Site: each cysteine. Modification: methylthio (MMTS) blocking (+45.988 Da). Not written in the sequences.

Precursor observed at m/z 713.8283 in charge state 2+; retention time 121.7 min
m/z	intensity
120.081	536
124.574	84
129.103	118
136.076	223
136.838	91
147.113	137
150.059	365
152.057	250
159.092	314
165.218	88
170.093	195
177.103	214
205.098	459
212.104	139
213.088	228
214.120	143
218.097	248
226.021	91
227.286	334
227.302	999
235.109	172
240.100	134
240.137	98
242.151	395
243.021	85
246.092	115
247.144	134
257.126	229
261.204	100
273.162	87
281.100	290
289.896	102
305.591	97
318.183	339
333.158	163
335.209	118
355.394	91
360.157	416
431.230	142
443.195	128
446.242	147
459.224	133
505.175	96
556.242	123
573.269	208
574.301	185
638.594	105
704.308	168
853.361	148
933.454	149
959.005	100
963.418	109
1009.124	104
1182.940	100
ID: GFLQQPDFVNMM (near certain)
Monoisotopic mass: 1425.6421 Da | Error: -0.0 ppm | Intensity explained: 37% | Bond coverage: 7 of 11 | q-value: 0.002 | Measured neutral mass: 1425.642 Da
Explained peaks:
mz,ion
120.081,imm. F
150.059,y(1)
177.103,a(2)
205.098,b(2)
281.100,y(2)
318.183,b(3)
360.157,int(PDF)
446.242,b(4)
459.224,int(PDFV)
573.269,int(PDFVN)
574.301,b(5)
704.308,int(PDFVNM)
853.361,y(7)
933.454,b(8)
963.418,y(8)-H2O

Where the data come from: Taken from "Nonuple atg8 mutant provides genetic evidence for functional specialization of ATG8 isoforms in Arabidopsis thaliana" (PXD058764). In terms of species, the sample is from Arabidopsis thaliana. Recorded for this sample: strain: Col-0; material: seedlings, 7-day-old; extract: streptavidin pull-down of biotinylated proteins, on-bead trypsin digest. Digestion enzyme: trypsin. Which instrument and fragmentation? Orbitrap Exploris 480 and HCD.